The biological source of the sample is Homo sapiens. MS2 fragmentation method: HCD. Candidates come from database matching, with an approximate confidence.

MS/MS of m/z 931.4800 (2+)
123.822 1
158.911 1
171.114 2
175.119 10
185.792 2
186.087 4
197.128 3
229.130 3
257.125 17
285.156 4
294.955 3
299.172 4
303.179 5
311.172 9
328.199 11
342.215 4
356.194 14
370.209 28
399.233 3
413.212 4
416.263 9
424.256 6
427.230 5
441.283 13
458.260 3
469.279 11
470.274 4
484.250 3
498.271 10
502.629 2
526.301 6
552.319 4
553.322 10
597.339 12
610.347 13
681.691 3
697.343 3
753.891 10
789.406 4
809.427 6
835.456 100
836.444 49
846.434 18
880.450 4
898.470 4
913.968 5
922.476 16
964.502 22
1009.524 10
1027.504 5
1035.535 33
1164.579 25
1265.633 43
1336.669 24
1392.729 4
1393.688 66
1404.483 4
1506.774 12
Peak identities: 175.119 y1 | 303.179 y2 | 416.263 y3 | 553.322 y4 | 610.347 y5 | 835.456 y7 | 964.502 y8 | 1035.535 y9 | 1164.579 y10 | 1265.633 y11 | 1336.669 y12 | 1393.688 y13 | 697.343 y13++ | 1506.774 y14 | 753.891 y14++ | 789.406 y15++ | 846.434 y17++ | 171.114 b2 | 285.156 b4 | 356.194 b5 | 469.279 b6 | 526.301 b7 | 597.339 b8 | 898.470 b11 | 1027.504 b12 | 399.233 y3-NH3 | 809.427 b10-H2O | 880.450 b11-H2O | 328.199 a5 | 441.283 a6 | 922.476 precursor-H2O++ | 186.087 int(QG) | 257.125 int(AGGA) | 299.172 int(GGAL)
Hits:
  VAGGALGATEAQ(deam)PQGHLQR, probability 90%
  VAGGALGATEAQPQ(deam)GHLQR, probability 5%
Elemental formula: C78H128N26O27 | Calculated mass: 1860.9442 Da | Error: +0.7 ppm | Backbone bonds with an ion: 15 of 18 | Source protein: Class A basic helix-loop-helix protein 15 (BHLHA15, Q7RTS1) | Order not fixed by the main ion series: V1-A2, P13-Q14